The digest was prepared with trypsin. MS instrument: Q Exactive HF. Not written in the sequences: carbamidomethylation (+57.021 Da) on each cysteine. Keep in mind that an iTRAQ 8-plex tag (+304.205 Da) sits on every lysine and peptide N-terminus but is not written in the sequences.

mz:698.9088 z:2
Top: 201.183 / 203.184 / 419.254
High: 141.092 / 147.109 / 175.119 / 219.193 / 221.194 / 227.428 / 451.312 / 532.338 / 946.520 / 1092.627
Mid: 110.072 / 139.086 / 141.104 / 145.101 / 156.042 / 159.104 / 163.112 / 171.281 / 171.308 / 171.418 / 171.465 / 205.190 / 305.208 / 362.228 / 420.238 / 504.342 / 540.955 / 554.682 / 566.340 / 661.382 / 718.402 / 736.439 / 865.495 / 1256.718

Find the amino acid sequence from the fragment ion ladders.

The precursor ion (m/z 698.9088, charge 2+) has a neutral mass of 1395.803 Da.

Starting from water plus a proton (19.018), the y series reads from the C-terminus:
y1 451.312: +432.294 = K(+304.21)
y2 566.340: +115.028 = D
y4 736.439: +170.099 = a gap that could be A + V, or G + L/I
y5 865.495: +129.056 = E
Step from the final y ion to the whole peptide (MH+): 531.32 = a gap that could be L/I + N, or Q + V, after taking off the terminal +304.21

Stepping through the b ions from the N-terminus, beginning from a proton (1.007):
b1 419.254: +418.247 = N with the terminal +304.21
b2 532.338: +113.084 = L/I
b3 661.382: +129.044 = E
b4 718.402: +57.020 = G
b6 946.520: +228.118 = a gap that could be D + L/I, or E + V
Subtract the last b ion from the whole peptide (MH+, less water): 432.28 = K(+304.21)

b 718.402 plus y 566.340 differs from the neutral mass plus two protons by 113.08 = L/I

NIEGLDK matches; calculated mass 1395.818 Da. The masses do not tell L from I, so that choice is not read from the ladders.

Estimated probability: 0.90
Identified fragments: 419.254 (b1), 451.312 (y1), 504.342 (a2), 532.338 (b2), 566.340 (y2), 661.382 (b3), 718.402 (b4), 736.439 (y4), 865.495 (y5), 946.520 (b6)